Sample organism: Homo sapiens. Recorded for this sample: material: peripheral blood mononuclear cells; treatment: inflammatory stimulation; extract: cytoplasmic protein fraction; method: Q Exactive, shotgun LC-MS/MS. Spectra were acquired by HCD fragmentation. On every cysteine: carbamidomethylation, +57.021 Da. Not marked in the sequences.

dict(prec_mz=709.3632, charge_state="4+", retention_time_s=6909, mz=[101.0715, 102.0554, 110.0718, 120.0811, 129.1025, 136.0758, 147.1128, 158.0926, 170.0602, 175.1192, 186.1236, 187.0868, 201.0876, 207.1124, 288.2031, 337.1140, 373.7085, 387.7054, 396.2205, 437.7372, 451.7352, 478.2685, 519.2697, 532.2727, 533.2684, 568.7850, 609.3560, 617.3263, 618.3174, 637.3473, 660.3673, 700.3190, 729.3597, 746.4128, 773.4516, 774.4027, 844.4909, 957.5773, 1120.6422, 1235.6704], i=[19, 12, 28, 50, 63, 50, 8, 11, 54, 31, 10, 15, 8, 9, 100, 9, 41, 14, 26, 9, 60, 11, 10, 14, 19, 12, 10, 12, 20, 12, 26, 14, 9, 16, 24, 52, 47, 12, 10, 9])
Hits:
1. FLRGYHQYAYDGKDYIALKEDLR - 99%
PTMs: none | Formula: C131H192N34O37 | Monoisotopic mass: 2833.4188 Da | Precursor mass error: +1.7 ppm | Matched intensity: 66% | Stretches of unproven order: F1-Y5, Y10-K13, E20-D21
Annotation:
  101.07 immonium Q
  102.06 immonium E
  110.07 immonium H
  120.08 immonium F
  136.08 immonium Y
  158.09 y1-NH3
  175.12 y1
  186.12 internal GK
  288.20 y2
  387.71 b6^2
  451.74 b7^2
  532.27 y4
  533.27 b8^2
  568.79 b9^2
  637.35 b5
  660.37 y5
  746.41 a6
  773.45 y6
  774.40 b6
  844.49 y7
  957.58 y8
  1120.64 y9
  1235.67 y10